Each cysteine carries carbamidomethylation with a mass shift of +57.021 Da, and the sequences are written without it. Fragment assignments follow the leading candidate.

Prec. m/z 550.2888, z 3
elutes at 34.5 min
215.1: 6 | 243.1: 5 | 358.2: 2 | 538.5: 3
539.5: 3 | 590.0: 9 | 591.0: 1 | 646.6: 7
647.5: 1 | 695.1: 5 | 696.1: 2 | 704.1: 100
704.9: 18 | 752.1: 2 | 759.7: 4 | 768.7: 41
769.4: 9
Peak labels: [(539.5, "y8²⁺"), (590.0, "y9²⁺ +T"), (646.6, "y10²⁺ +L"), (704.1, "y11²⁺ +D"), (768.7, "y12²⁺ +E"), (243.1, "b2 +IE"), (358.2, "b3 +D"), (752.1, "b12²⁺"), (215.1, "a2")]
Possible sequences:
1) IEDLTYLHRMVMK, confident, 99%
Modifications: none; Molecular formula: C73H121N19O20S2; Calculated mass: 1647.8477 Da; Precursor error: -1.9 ppm; Bond coverage: 6 of 12; Protein: UPF0435 protein YfkK (yfkK, O35019); Position in protein: 38-50; Taxon: Bacillus subtilis; Neutral mass: 1647.845 Da; Order not shown by the fragments: Y6-M12

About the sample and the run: The sample derives from Bacillus subtilis subsp. subtilis str. 168. Recorded for this sample: strain: 168 trp+; material: cells (intracellular proteins); extract: Lys-C digest; method: LTQ Orbitrap Elite, CID. Precursors were fragmented using CID. The fragment scans are low resolution (about ±0.5 m/z).